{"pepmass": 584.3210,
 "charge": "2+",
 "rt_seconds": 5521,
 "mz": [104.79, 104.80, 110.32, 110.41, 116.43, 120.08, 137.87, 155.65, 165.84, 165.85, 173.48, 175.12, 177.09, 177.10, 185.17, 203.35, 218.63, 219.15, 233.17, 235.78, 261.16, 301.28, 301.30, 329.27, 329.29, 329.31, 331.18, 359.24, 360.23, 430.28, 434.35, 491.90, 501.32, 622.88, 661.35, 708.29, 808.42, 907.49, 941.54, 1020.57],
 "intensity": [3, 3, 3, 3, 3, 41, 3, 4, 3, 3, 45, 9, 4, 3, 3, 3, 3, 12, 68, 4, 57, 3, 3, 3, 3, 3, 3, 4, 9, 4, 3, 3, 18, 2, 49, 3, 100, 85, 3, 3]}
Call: FLVFC[+57.0215]AAAIR
Match probability: 99%
Elemental formula: C55H86N14O12S
Share of listed intensity explained: 78%
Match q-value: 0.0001
Protein match: Glutamine synthetase, type III (glnN, Q72CM5)
Protein positions: 377-386
Protein's organism: Nitratidesulfovibrio vulgaris
Assigned peaks: {"F immonium": 120.08, "y1": 175.12, "a2": 233.17, "b2": 261.16, "y6^2": 331.18, "y3": 359.24, "b3": 360.23, "y4": 430.28, "y5": 501.32, "y6": 661.35, "y7": 808.42, "y8": 907.49, "y9": 1020.57}

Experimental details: Sample species: Nitratidesulfovibrio vulgaris str. Hildenborough. Conditions of this sample: strain: Hildenborough DSM 644; material: whole cell pellet; treatment: no sulfamethoxazole; dose: 0 µM; medium: hydrogen, acetate, sulfate; time: day 31, late stationary phase; extract: tryptic digest of crude extract. The digestion used trypsin. MS instrument: Orbitrap Fusion | fragmentation: HCD.